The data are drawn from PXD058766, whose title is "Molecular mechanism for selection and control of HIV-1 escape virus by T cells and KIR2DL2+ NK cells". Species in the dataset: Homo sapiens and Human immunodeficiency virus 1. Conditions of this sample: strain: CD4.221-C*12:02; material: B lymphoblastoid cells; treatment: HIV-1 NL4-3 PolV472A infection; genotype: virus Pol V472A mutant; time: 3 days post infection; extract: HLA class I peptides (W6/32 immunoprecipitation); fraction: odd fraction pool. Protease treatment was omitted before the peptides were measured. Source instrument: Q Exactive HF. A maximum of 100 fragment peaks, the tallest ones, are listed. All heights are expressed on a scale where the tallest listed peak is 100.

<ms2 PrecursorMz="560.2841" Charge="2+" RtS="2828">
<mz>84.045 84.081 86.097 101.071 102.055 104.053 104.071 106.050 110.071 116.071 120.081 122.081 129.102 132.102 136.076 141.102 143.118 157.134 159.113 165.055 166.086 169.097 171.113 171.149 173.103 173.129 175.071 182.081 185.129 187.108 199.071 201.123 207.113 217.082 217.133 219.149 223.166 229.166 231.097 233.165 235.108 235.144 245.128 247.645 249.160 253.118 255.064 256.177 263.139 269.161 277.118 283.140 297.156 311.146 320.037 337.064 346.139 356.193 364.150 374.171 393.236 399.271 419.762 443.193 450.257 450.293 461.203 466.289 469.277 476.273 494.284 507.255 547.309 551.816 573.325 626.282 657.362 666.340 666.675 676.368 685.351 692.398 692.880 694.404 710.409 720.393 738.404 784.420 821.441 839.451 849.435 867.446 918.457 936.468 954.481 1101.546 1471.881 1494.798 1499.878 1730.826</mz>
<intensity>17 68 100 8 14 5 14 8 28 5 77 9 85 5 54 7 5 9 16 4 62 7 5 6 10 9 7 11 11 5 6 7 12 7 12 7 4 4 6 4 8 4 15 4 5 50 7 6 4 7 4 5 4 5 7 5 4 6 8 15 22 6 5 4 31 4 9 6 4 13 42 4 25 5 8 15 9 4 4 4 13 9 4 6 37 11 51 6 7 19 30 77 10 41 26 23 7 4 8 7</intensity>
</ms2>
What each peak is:
166.086 y1
253.118 y2
626.282 y5
256.177 b2
393.236 b3
494.284 b4
247.645 b4 2+
738.404 b6
867.446 b7
954.481 b8
235.108 y2-H2O
364.150 y3-H2O
476.273 b4-H2O
573.325 b5-H2O
720.393 b6-H2O
849.435 b7-H2O
936.468 b8-H2O
466.289 a4
710.409 a6
839.451 a7
374.171 internal PFE
461.203 internal PFES
84.045 imm. E-H2O
102.055 imm. E
110.071 imm. H
120.081 imm. F
First choice: RVHTPFESF
Confidence in the match: secure
Molecular formula: C52H74N14O14 | Theoretical neutral mass: 1118.5509 Da | Precursor error: +2.5 ppm | Intensity explained: 45% | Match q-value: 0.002 | Stretches of unproven order: R1-V2, P5-F6